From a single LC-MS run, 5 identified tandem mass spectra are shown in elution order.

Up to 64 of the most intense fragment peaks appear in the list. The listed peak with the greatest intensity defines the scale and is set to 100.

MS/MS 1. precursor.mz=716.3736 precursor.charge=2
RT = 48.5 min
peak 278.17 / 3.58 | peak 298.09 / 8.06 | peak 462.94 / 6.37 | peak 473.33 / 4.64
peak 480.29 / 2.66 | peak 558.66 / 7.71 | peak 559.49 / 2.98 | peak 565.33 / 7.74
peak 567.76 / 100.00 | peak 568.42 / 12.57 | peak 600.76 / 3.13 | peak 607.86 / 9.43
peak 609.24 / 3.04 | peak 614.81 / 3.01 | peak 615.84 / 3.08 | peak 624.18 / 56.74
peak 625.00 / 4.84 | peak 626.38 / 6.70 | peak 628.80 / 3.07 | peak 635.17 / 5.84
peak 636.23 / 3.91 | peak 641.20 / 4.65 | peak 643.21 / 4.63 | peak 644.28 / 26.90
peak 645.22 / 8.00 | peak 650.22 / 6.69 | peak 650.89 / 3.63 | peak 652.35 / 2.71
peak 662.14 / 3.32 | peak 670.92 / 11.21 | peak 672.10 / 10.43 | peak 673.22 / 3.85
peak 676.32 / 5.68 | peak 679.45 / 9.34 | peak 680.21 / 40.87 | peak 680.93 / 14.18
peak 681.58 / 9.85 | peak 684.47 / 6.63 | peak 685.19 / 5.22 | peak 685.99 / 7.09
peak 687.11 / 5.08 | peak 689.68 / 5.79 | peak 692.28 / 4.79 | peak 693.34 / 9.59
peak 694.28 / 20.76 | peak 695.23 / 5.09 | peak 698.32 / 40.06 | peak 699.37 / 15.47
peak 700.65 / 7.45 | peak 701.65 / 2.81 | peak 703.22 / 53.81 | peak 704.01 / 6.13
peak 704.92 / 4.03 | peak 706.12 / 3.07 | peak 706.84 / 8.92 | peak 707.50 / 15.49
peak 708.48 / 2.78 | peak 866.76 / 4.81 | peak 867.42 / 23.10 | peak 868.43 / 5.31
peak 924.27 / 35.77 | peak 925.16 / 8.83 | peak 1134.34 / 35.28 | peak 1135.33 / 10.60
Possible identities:
- SPLPIGPSSC[Carbamidomethyl]ASPR[Label:13C(6)] (confidence 0.98)
Marked peaks: y2 (278.17), b3 (298.09), a5 (480.29), b6 (565.33), y11++ (567.76), y12++ (624.18), b7-H2O (644.28), b7-H2O isotope (645.22), b7 (662.14), prec-H2O++ (707.50), y8 (867.42), y8 isotope (868.43), y9 (924.27), y9 isotope (925.16), y11 (1134.34), y11 isotope (1135.33)

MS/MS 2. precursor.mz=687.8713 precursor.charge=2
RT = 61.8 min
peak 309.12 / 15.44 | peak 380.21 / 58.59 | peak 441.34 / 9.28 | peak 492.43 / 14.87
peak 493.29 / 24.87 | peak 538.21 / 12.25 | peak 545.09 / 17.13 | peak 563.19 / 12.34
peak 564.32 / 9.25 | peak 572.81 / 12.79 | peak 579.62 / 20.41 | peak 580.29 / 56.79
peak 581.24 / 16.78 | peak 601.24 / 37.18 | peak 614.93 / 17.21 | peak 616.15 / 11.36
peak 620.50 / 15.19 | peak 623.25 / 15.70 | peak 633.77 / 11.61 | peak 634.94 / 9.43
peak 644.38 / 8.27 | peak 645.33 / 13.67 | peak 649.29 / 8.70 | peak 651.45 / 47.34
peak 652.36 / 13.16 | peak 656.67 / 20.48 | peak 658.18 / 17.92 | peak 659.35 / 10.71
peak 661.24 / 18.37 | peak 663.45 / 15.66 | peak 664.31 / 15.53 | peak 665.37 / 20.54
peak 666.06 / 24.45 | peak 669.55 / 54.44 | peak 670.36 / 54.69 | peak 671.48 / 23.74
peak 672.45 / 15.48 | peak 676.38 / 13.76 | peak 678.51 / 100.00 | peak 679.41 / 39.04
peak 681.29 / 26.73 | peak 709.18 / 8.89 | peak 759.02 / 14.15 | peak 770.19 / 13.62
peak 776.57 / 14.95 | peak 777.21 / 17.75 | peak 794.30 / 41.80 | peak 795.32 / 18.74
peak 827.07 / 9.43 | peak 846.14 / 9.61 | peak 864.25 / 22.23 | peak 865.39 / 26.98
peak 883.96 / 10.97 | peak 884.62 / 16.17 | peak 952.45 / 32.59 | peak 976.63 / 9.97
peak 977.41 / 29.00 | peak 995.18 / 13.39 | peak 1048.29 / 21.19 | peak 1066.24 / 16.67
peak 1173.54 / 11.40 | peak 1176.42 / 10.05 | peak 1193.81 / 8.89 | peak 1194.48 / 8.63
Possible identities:
- STAYSALTSIAQR[Label:13C(6)] (confidence 0.99)
Marked peaks: y2 (309.12), y3 (380.21), y4 (493.29), b6-H2O (563.19), y5 (580.29), y12++ (644.38), prec-H2O++ (678.51), y6 (681.29), b8-H2O (777.21), y7 (794.30), b9-H2O (864.25), y8 (865.39), y9 (952.45), b10-H2O (977.41), b12-H2O (1176.42), b12 (1194.48)

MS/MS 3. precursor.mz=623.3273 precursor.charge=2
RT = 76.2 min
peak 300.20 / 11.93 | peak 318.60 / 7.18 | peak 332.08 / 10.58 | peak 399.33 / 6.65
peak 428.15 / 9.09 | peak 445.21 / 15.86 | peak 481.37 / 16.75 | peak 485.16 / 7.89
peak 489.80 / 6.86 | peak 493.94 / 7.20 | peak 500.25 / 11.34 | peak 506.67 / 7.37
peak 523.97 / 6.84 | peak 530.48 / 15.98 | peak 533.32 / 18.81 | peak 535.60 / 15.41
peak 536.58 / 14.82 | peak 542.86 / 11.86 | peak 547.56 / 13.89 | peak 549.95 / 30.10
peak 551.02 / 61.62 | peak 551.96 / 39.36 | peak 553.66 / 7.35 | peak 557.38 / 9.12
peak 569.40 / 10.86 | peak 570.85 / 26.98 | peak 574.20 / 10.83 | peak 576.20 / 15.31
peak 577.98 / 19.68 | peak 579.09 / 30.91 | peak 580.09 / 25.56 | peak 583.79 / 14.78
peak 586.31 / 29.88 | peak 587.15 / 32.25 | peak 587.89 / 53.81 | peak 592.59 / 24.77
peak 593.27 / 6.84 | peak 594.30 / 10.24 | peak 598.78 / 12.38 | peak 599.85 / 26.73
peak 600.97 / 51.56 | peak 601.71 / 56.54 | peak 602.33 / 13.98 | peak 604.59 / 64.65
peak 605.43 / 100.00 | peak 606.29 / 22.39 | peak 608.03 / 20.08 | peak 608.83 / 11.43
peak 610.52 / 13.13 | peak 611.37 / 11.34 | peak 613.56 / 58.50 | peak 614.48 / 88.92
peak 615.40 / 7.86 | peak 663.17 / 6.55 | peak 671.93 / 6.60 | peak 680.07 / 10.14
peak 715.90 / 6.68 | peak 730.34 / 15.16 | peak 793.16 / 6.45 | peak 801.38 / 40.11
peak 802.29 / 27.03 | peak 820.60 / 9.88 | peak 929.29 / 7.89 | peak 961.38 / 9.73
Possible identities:
- C[Carbamidomethyl]GNIASIMVFK[Label:13C(6)] (confidence 0.99)
Marked peaks: y2 (300.20), b3 (332.08), y3 (399.33), b4-NH3 (428.15), b4 (445.21), y4 (530.48), b6-NH3 (586.31), prec-H2O++ (614.48), y6 (730.34), y7 (801.38), b9-NH3 (929.29)

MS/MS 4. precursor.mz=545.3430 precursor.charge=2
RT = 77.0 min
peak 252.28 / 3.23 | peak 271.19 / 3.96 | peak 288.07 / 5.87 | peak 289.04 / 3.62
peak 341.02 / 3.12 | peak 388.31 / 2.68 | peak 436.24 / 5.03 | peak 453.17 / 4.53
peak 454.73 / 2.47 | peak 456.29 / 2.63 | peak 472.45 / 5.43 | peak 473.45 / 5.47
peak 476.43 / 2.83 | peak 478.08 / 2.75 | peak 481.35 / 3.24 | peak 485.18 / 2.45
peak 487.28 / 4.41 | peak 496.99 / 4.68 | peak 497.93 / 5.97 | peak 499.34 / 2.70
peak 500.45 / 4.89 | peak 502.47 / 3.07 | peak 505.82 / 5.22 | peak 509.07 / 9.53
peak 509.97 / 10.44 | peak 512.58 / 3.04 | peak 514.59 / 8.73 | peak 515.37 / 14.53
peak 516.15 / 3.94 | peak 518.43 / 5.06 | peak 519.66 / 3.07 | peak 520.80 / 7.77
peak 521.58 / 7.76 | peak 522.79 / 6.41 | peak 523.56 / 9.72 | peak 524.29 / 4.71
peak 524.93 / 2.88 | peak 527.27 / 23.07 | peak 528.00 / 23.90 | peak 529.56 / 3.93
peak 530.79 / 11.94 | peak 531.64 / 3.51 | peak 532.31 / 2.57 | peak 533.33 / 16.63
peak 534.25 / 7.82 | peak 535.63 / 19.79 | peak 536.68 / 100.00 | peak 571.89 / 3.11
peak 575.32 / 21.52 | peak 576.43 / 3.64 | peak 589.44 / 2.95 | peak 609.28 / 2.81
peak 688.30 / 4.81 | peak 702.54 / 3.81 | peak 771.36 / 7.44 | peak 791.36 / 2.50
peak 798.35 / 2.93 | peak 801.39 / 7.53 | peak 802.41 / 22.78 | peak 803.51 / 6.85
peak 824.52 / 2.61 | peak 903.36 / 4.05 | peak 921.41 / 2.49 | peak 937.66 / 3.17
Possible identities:
- WTNIPLLVK[Label:13C(6)] (confidence 0.99)
Marked peaks: y2 (252.28), b2 (288.07), b4 (515.37), prec-H2O++ (536.68), y5 (575.32), y5 isotope (576.43), y7 (802.41), y7 isotope (803.51)

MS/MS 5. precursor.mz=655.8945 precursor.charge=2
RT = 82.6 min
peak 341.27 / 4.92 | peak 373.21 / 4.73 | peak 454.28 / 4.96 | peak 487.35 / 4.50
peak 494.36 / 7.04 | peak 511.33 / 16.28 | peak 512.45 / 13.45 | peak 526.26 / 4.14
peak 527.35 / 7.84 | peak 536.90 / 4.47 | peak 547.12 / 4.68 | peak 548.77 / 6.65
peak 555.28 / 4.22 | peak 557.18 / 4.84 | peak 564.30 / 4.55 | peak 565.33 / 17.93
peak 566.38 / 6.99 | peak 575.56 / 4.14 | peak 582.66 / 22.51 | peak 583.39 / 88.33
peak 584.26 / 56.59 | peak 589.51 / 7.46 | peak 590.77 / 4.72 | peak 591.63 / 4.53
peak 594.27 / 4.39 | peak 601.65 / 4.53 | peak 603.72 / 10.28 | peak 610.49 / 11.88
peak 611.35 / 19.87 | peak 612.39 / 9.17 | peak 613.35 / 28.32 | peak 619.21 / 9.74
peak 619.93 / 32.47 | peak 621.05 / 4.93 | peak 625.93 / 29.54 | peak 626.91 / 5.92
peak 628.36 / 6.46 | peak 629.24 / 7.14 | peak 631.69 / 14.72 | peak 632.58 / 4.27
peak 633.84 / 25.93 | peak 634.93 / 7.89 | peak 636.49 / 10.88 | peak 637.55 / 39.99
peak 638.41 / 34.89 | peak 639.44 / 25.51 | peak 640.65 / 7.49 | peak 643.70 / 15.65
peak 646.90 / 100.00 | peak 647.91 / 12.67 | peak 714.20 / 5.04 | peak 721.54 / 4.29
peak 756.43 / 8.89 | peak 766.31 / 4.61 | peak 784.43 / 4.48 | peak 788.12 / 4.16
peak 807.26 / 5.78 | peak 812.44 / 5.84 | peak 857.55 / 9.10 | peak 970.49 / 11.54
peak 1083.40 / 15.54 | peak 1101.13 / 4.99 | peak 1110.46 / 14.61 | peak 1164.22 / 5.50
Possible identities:
- NILLTGATGFLGK[Label:13C(6)] (confidence 0.99)
Marked peaks: b3 (341.27), b4 (454.28), b5 (555.28), b6-H2O (594.27), y6-NH3 (611.35), y6 (628.36), prec-H2O++ (646.90), y8 (756.43), b8-H2O (766.31), b8 (784.43), y9 (857.55), y10 or b10-H2O (970.49)

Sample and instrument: The analysed material came from Mus musculus. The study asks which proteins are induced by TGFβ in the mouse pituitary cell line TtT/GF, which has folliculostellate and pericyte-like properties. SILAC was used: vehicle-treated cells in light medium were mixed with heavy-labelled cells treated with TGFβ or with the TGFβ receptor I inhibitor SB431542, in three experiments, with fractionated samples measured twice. Enzyme: trypsin. Note that the instrument was LTQ Orbitrap. Expect fragment mass errors of up to 0.5 m/z.